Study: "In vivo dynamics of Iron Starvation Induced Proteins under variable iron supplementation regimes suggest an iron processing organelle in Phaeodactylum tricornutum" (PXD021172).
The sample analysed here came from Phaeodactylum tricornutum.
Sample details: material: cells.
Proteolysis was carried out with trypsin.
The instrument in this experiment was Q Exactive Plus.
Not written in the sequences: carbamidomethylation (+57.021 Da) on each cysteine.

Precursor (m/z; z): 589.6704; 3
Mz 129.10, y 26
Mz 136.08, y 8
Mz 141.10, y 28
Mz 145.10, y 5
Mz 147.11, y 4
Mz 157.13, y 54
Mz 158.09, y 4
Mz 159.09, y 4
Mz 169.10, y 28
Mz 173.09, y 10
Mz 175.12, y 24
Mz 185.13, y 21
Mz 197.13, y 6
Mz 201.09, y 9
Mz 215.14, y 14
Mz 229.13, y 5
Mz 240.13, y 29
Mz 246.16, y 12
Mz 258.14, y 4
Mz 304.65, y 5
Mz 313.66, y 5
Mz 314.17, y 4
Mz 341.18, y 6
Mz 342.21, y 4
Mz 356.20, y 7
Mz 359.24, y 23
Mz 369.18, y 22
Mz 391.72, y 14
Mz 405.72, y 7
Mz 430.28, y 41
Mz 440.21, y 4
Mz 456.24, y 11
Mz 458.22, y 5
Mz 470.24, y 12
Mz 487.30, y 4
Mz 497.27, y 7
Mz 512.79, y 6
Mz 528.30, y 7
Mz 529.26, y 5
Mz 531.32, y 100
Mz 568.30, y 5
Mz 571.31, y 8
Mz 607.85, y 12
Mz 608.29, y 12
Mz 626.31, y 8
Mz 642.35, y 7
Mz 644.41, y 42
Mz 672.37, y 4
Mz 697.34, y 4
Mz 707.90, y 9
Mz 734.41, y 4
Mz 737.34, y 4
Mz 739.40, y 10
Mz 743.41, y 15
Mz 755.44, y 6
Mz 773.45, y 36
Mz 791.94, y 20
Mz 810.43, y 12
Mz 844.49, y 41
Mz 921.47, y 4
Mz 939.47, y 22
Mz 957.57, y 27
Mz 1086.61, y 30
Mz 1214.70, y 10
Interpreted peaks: 175.12: y1 +R, 246.16: y2 +A, 359.24: y3 +L, 430.28: y4 +A, 531.32: y5 +T, 644.41: y6 +I, 773.45: y7 +E, 844.49: y8 +A, 957.57: y9 +L, 1086.61: y10 +E, 1214.70: y11 +K, 607.85: y11++, 672.37: y12++ +E, 707.90: y13++ +A, 743.41: y14++ +A, 791.94: y15++ +P, 528.30: y15+++, 185.13: b2 +AL, 810.43: b8, 405.72: b8++, 158.09: y1-NH3, 229.13: y2-NH3, 342.21: y3-NH3, 755.44: y7-H2O, 734.41: y14-H2O++, 157.13: a2, 141.10: int(PA-CO), 145.10: int(TA-CO), 169.10: int(PA), 173.09: int(TA), 197.13: int(IT-H2O), 201.09: int(AE), 215.14: int(IT), 240.13: int(PAA), 258.14: int(EK), 314.17: int(ELA), 369.18: int(PAAE), 458.22: int(AEKE), 497.27: int(PAAEK)
Shortlist:
1) ALPAAEKELAEITALAR - 99%
Monoisotopic mass: 1765.9938 Da
Precursor mass error: -2.5 ppm
Intensity explained: 79%
Bond coverage: 15 of 16
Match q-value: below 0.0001
Neutral mass: 1765.989 Da
Stretches of unproven order: A1-L2